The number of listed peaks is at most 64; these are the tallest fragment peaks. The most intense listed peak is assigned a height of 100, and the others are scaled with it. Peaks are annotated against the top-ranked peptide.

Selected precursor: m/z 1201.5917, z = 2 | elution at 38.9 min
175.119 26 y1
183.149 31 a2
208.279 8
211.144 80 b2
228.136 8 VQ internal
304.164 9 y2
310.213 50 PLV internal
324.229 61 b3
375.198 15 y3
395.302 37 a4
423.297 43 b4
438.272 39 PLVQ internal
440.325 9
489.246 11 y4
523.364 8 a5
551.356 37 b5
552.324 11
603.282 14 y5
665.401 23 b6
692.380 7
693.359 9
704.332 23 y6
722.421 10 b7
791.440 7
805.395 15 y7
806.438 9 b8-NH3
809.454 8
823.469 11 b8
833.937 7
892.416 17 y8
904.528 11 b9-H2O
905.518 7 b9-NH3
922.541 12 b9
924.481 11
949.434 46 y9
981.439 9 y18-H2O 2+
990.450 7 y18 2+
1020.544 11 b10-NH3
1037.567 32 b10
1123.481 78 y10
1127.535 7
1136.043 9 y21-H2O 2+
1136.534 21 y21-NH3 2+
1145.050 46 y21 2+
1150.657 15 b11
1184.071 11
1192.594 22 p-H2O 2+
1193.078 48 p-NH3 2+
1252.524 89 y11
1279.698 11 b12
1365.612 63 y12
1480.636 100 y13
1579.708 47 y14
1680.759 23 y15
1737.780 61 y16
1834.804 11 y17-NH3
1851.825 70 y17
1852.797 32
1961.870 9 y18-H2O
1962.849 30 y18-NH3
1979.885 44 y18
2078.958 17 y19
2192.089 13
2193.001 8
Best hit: IPLVQNGTVDIEC(+71.04)GSTTNNAER
Confidence in the match: 90%
Modified residues: propionamide on C13
Calculated mass: 2401.1544 Da
Mass error: +6.0 ppm
Explained intensity: 91%
Bonds covered: 21 of 21
Precursor neutral mass: 2401.169 Da

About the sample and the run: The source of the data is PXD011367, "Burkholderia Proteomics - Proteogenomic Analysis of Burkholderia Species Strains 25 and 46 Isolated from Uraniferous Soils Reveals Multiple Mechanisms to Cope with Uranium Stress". Derived from Burkholderia sp. H5.7(2011). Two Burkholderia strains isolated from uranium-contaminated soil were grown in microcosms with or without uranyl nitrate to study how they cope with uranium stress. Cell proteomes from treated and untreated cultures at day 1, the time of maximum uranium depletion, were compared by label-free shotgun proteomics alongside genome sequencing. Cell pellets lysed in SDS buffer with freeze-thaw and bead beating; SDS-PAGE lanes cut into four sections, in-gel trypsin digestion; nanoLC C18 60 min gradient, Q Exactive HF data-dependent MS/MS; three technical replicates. The enzyme used for digestion was trypsin.